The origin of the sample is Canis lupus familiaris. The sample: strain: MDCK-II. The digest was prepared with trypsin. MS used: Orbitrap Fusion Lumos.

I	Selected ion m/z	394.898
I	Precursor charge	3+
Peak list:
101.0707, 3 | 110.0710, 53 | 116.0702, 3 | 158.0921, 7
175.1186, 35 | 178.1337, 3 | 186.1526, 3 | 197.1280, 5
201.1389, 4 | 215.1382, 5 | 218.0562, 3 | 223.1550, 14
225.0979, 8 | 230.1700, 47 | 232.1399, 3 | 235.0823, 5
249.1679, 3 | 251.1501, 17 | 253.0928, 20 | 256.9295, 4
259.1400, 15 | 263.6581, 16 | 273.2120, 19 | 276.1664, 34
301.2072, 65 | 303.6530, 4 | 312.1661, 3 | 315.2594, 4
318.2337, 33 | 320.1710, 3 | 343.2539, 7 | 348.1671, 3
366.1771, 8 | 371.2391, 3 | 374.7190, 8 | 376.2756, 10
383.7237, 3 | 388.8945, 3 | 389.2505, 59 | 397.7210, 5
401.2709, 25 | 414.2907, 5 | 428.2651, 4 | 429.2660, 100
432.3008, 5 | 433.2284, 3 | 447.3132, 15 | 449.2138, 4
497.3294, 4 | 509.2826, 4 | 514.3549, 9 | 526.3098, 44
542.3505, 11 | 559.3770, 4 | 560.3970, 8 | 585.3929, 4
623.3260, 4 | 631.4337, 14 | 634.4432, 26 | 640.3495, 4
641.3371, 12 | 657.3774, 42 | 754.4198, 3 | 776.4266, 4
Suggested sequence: [+229.1629]-AQIDHLTR
Estimated probability: 99%
Formula: C48[13C]4H88N15[15N]O15; Explained intensity: 78%; Cleavages seen: 7 of 7; Order not fixed by the main ion series: none
Ion assignments: y1 +R 175.1186; y2 +T 276.1664; y3 +L 389.2505; y4 +H 526.3098; y4 2+ 263.6581; y5 +D 641.3371; y6 +I 754.4198; b1 +[+229.1629]-A 301.2072; b2 +Q 429.2660; b3 +I 542.3505; b4 +D 657.3774; b5 2+ +H 397.7210; y1-NH3 158.0921; y2-NH3 259.1400; y3-H2O 371.2391; y4-NH3 509.2826; y5-H2O 623.3260; y5-H2O 2+ 312.1661; y7-NH3 2+ 433.2284; b4-NH3 640.3495; b5-H2O 776.4266; a1 273.2120; a2 401.2709; a3 514.3549; precursor-H2O 3+ 388.8945; int. LT-H2O 197.1280; int. LT 215.1382; int. HL-CO 223.1550; int. DH-CO 225.0979; int. HL 251.1501; int. DH 253.0928; int. IDH 366.1771; immonium Q 101.0707; immonium H 110.0710; tag ion 230.1700